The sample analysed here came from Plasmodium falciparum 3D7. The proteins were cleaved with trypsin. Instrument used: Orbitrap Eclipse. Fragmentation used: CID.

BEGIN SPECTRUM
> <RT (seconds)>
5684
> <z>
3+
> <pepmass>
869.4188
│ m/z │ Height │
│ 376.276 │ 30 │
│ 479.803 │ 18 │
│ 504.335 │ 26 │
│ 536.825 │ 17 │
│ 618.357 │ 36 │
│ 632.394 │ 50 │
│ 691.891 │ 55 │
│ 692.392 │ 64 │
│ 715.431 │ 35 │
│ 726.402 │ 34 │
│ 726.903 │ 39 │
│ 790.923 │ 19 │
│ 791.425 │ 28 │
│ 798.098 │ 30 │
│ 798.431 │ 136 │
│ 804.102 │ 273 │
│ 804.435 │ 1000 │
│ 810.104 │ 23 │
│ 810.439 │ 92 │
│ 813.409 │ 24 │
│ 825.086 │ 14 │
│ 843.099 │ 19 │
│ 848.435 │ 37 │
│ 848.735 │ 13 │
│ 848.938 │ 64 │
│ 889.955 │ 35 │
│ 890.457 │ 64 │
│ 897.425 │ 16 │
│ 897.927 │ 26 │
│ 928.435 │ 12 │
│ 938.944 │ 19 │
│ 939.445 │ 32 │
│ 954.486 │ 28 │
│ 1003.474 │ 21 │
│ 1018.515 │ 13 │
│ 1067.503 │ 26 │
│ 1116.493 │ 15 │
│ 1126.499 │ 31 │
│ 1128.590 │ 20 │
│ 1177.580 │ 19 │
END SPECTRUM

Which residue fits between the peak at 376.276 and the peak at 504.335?
gap=128.059; residue=glutamine (Q); residue mass=128.059

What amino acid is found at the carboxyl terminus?
Lysine, symbol K.

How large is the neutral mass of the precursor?
Result 2605.235 Da; calc: (m/z − 1.00728) × 3.

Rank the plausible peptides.
(tmt)-IK(tmt)EENYFS(ph)EDT(ph)QQK(tmt)
Conf.: 99%
Other contenders: nothing close

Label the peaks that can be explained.
* 376.28 = y1
* 479.80 = b4^2
* 504.34 = y2
* 536.83 = b5^2
* 618.36 = b6^2
* 632.39 = y3
* 691.89 = b7^2
* 692.39 = b7^2 iso1
* 715.43 = y4-H3PO4
* 726.40 = b8-H3PO4^2
* 726.90 = b8-H3PO4^2 iso1
* 790.92 = b9-H3PO4^2
* 791.43 = b9-H3PO4^2 iso1
* 813.41 = y4
* 848.44 = b10-H3PO4^2
* 848.94 = b10-H3PO4^2 iso1
* 897.43 = b10^2
* 897.93 = b10^2 iso1
* 928.44 = y5
* 938.94 = b11-H3PO4^2
* 939.45 = b11-H3PO4^2 iso1
* 1126.50 = y7-H3PO4

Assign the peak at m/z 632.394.
It is y3 at m/z 632.394: the last 3 residues (QQK), charge 1+.